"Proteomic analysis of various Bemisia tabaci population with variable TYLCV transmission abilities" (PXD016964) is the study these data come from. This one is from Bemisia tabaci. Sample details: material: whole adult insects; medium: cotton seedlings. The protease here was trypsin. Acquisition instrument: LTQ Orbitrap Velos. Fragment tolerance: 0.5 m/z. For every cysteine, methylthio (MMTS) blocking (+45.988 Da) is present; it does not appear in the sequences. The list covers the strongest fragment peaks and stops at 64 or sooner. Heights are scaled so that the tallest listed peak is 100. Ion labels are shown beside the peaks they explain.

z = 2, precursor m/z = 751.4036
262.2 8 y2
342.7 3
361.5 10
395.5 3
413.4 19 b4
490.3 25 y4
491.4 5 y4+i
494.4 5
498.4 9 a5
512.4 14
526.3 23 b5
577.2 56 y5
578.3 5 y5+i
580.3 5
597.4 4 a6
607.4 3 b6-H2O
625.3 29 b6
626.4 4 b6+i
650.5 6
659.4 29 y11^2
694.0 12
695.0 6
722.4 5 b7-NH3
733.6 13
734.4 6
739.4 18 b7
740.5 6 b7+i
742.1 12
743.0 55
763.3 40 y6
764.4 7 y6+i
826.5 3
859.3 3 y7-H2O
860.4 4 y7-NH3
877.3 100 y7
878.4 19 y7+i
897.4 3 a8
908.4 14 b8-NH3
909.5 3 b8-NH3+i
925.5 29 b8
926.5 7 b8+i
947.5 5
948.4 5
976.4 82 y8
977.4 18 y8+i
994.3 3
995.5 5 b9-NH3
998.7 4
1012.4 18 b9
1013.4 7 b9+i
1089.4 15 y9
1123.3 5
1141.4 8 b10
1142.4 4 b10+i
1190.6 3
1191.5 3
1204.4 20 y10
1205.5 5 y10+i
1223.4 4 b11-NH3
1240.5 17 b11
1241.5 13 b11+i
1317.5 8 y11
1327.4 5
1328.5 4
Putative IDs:
1. AILDIVNWSEVSR: 0.99
PTMs: none
Elemental formula: C67H108N18O21
Calculated monoisotopic mass: 1500.7936 Da
Backbone bonds with an ion: 10 of 12
Precursor neutral mass: 1500.793 Da
Residues the ladder does not order: A1-I2, S12-R13